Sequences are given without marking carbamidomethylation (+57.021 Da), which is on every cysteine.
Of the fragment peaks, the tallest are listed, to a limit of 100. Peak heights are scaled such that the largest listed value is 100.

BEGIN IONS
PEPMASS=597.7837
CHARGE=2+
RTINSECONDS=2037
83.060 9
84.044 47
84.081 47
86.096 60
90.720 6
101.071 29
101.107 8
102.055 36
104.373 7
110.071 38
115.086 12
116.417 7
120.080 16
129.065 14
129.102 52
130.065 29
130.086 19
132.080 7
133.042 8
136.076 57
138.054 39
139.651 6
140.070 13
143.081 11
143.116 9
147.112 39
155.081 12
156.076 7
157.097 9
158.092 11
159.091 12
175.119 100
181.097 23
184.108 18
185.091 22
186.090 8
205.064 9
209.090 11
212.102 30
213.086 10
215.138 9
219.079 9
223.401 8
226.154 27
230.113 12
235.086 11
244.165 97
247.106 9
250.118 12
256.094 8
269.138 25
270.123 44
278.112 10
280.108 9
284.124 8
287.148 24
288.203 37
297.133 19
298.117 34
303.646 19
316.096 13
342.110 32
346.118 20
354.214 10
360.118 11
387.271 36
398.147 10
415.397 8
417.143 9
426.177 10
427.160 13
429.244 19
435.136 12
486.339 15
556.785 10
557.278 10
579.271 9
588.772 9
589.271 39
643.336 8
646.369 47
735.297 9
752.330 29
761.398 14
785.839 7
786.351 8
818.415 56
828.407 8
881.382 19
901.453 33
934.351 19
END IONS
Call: QTM[+15.9949]GDCVVLR - 99%
Calculated monoisotopic mass: 1193.5533 Da; Error: -0.4 ppm; Explained intensity: 32%; Backbone bonds with an ion: 8 of 9; Protein: Transmembrane protein 115 (TMEM115, Q12893); Protein positions: 151-160; Taxon: Homo sapiens; Stretches of unproven order: Q1-T2
Fragment ions:
m/z 175.119: y(1)
m/z 86.096: imm(L/I)
m/z 818.415: y(7)
m/z 646.369: y(5)
m/z 84.044: imm(Q-NH3)
m/z 589.271: precursor-NH3 2+
m/z 288.203: y(2)
m/z 387.271: y(3)
m/z 901.453: y(8)-CH4SO
m/z 212.102: b(2)-H2O
m/z 101.071: a(1)
m/z 486.339: y(4)
m/z 761.398: y(6)
m/z 230.113: b(2)
m/z 158.092: y(1)-NH3
m/z 360.118: b(3)-NH3
m/z 213.086: b(2)-NH3
m/z 417.143: b(4)-NH3
m/z 588.772: precursor-H2O 2+
m/z 133.042: imm(C(cam))

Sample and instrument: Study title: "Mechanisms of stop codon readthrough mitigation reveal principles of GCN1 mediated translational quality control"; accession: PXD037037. Organisms in this study: Caenorhabditis elegans and Homo sapiens. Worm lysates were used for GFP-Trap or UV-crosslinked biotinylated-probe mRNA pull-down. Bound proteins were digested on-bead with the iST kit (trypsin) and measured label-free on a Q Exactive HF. The proteins had been digested by trypsin. Precursors were fragmented using HCD; instrument: Q Exactive HF.